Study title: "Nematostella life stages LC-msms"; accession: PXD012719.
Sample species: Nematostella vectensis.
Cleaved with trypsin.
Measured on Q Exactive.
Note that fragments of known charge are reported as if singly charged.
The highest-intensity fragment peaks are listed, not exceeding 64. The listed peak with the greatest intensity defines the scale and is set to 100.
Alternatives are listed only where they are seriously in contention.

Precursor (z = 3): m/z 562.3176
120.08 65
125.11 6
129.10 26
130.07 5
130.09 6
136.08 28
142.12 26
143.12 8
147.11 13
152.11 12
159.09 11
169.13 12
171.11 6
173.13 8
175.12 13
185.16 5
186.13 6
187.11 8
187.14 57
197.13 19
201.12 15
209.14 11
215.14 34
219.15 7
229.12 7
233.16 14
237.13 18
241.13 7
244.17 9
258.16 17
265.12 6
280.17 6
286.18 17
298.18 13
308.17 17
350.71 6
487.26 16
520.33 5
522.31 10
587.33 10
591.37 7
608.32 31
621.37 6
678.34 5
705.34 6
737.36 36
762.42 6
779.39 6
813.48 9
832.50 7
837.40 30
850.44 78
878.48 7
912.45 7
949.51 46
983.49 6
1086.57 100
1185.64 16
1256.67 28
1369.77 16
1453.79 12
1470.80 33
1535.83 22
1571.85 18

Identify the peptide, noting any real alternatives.
LTTIAVHVLEGTQFR (prob. 0.99)

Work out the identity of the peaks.
120.08 (F immonium), 143.12 (internal AV-CO), 171.11 (internal AV), 175.12 (y1+), 187.14 (a2+), 197.13 (b2-H2O+), 209.14 (internal VH-CO), 215.14 (b2+), 237.13 (internal VH), 286.18 (internal TIA), 298.18 (b3-H2O+), 308.17 (internal AVH), 608.32 (y5+), 737.36 (y6+), 850.44 (y7+), 949.51 (y8+), 1086.57 (y9+), 1185.64 (y10+), 1256.67 (y11+), 1369.77 (y12+), 1453.79 (y13-NH3+), 1470.80 (y13+), 1571.85 (y14+)

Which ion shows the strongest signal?
m/z 1086.57 is assigned as y9+, that is, the last 9 residues (HVLEGTQFR), charge 1+.

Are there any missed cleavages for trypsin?
Missed cleavages: none.

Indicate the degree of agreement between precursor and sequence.
The calculated m/z comes out at 562.3175, for an error of +0.1 ppm.